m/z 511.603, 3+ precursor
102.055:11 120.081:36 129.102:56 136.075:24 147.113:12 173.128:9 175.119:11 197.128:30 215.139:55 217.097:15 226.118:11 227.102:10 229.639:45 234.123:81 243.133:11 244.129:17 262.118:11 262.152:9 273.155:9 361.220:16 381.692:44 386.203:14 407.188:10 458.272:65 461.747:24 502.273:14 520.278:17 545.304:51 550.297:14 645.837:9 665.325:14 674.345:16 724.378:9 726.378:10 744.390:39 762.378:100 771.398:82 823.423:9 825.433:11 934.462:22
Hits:
- ELLDKYPESPVSR - 99%
Modifications: none
Formula: C68H109N17O23
Bonds covered: 9 of 12
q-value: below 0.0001
Observed mass: 1531.787 Da
Peak labels: 102.055 a1+ | 136.075 imm. Y | 175.119 y1+ | 197.128 int(PV) | 215.139 a2+ | 227.102 int(PE) | 229.639 y4++ | 243.133 b2+ | 244.129 int(DK) | 262.152 y2+ | 273.155 y5++ | 361.220 y3+ | 386.203 y7++ | 458.272 y4+ | 520.278 int(LDKY) | 545.304 y5+ | 645.837 y11++ | 674.345 y6+ | 744.390 b6-H2O+ | 771.398 y7+ | 934.462 y8+

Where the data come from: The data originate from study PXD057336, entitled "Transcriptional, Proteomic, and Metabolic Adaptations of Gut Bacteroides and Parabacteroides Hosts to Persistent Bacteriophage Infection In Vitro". Cleaved with trypsin. Run on Orbitrap Exploris 480, fragmented with HCD.